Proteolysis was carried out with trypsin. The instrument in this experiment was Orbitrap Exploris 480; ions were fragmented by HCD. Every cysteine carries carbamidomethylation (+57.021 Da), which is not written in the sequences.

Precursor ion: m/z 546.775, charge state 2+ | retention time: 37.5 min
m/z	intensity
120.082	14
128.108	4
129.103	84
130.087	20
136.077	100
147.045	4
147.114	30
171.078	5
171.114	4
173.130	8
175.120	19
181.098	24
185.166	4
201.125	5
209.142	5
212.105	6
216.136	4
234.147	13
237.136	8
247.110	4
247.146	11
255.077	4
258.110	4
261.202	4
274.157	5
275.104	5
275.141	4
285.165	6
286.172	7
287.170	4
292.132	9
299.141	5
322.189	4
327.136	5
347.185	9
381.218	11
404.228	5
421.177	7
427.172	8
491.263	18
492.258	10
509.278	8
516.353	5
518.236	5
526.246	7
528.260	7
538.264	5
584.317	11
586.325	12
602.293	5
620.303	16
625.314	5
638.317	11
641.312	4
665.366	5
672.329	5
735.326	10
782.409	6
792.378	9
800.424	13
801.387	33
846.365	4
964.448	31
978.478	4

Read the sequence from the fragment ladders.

Precursor m/z 546.775, charge 2+, neutral mass 1091.535 Da.

y ladder (C-terminus first), start = water + proton (19.018):
y1 147.114: +128.096 = K
y2 234.147: +87.033 = S
y3 381.218: +147.071 = F
y4 509.278: +128.060 = Q
y5 638.317: +129.039 = E
y6 801.387: +163.070 = Y
y7 964.448: +163.061 = Y
Beyond the last y ion, up to the whole peptide (MH+): 128.09 = K

KYYEQFSK matches; calculated mass 1091.529 Da.

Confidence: 0.99
Interpreted peaks: 136.077 is imm Y; 129.103 is y1-H2O; 801.387 is y6; 964.448 is y7; 147.114 is y1; 130.087 is y1-NH3; 491.263 is y4-H2O; 620.303 is y5-H2O; 120.082 is imm F; 234.147 is y2; 381.218 is y3; 638.317 is y5; 509.278 is y4; 421.177 is internal YEQ; 538.264 is prec-NH3^2; 274.157 is b2-H2O; 299.141 is internal YY-CO; 327.136 is internal YY; 216.136 is y2-H2O; 258.110 is internal EQ; 275.141 is b2-NH3